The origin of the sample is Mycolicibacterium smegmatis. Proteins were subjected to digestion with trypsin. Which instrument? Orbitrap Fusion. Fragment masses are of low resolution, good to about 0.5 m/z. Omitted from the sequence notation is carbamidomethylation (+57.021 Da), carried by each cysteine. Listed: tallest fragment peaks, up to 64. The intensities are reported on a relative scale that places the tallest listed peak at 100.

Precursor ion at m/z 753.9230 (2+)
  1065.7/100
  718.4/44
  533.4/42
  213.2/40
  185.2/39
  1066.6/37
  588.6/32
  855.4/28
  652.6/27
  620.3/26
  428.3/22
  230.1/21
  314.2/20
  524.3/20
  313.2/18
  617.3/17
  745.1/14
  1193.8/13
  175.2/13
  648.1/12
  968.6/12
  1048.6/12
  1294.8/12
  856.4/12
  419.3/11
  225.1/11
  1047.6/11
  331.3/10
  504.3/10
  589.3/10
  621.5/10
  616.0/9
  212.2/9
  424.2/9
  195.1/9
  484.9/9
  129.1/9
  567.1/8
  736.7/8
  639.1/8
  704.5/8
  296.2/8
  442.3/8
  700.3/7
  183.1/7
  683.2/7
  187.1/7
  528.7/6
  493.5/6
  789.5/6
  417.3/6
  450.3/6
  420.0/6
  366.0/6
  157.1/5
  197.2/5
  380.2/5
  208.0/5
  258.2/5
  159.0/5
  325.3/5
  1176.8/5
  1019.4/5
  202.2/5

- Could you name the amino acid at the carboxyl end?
  Arginine [R].

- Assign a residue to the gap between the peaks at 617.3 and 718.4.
  The gap is 101.1, which matches threonine (T), residue mass 101.0.

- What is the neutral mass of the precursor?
  1505.831 Da, obtained as 2 × (m/z − 1.00728).

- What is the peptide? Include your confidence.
  VLTQPLHTLSGGQR
Confidence: very strong, 99%

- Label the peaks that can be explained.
  157.1 [y1-H2O]; 175.2 [y1]; 185.2 [a2]; 195.1 [b2-H2O]; 213.2 [b2]; 296.2 [b3-H2O]; 314.2 [b3]; 417.3 [y4]; 419.3 [y8-H2O(2+)]; 424.2 [b4-H2O]; 428.3 [y8(2+)]; 442.3 [b4]; 484.9 [y9(2+)]; 504.3 [y5]; 524.3 [y10-H2O(2+)]; 533.4 [y10(2+)]; 588.6 [y11-H2O(2+)]; 617.3 [y6]; 639.1 [y12-H2O(2+)]; 648.1 [y12(2+)]; 652.6 [b6]; 700.3 [y7-H2O]; 704.5 [y13(2+)]; 718.4 [y7]; 745.1 [parent-H2O(2+)]; 789.5 [b7]; 855.4 [y8]; 856.4 [y8 M+1]; 968.6 [y9]; 1047.6 [y10-H2O]; 1048.6 [y10-NH3]; 1065.7 [y10]; 1066.6 [y10 M+1]; 1193.8 [y11]; 1294.8 [y12]